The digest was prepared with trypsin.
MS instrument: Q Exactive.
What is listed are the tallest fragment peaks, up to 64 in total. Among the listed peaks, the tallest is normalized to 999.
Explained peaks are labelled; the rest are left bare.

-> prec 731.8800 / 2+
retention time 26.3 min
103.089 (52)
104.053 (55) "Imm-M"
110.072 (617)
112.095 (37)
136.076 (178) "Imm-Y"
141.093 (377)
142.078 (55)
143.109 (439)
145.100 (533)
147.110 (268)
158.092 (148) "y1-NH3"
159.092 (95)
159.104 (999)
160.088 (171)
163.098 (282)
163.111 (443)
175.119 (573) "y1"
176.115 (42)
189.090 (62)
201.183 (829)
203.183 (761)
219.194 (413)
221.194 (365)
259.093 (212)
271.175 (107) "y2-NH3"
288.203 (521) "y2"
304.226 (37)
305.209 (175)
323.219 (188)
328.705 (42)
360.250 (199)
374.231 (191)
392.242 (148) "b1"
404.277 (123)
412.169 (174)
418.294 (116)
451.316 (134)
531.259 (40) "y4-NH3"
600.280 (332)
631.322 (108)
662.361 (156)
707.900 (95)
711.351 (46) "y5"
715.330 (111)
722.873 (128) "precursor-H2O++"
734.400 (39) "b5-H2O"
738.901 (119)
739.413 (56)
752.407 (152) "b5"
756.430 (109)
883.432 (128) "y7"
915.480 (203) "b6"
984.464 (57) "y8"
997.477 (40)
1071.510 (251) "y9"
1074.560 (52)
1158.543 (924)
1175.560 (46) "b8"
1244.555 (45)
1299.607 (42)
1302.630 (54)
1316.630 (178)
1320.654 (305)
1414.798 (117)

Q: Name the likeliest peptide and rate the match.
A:
* (itraq8)-SSTTAYMELR (99%)

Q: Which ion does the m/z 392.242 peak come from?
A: Peak m/z 392.242 -> b1: the first residue (S), charge 1+.

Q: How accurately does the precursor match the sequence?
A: theoretical_mz=731.8793; error=+1.0 ppm.

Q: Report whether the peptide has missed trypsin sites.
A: Zero.

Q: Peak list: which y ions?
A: y1, y2, y5, y7, y8 and y9.